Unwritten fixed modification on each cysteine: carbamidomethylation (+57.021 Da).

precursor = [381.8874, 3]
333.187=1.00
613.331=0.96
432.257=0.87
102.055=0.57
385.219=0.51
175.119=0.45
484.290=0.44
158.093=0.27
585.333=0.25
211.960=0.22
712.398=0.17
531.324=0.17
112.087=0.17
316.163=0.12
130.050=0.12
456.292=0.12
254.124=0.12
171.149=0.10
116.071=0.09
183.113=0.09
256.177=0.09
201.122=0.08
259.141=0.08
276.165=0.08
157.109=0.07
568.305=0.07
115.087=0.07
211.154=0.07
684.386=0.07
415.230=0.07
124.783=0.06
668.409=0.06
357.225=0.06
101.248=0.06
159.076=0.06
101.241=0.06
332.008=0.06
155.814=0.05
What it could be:
1) RVEVEVVGTR: almost certain, 99%
Modified residues: none
Chemical formula: C48H86N16O16
Calculated mass: 1142.6408 Da
Error: -0.3 ppm
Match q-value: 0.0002
From protein: OmpA family protein (H16_A0788, Q0KDI6)
Observed mass: 1142.640 Da
Stretches of unproven order: R1-V2
Fragment matches:
mz,ion
175.119,y1
276.165,y2
333.187,y3
432.257,y4
531.324,y5
256.177,b2
385.219,b3
484.290,b4
613.331,b5
712.398,b6
157.109,y1-H2O
158.093,y1-NH3
259.141,y2-NH3
316.163,y3-NH3
415.230,y4-NH3
357.225,a3
456.292,a4
585.333,a5
159.076,int GT
102.055,imm(E)
112.087,imm(R-NH3)

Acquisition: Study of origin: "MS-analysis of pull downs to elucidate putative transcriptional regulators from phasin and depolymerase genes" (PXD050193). Sample source (organism): Cupriavidus necator H16. Recorded for this sample: strain: Re2058/pCB113 (derived from H16); material: promoter pull-down eluate from crude protein extract; medium: mineral salts medium with canola oil and urea; treatment: promoter DNA pull-down. Proteolysis: trypsin. Mass spectrometer used: Q Exactive HF. The software merged each recognised isotope cluster into one peak at charge 1.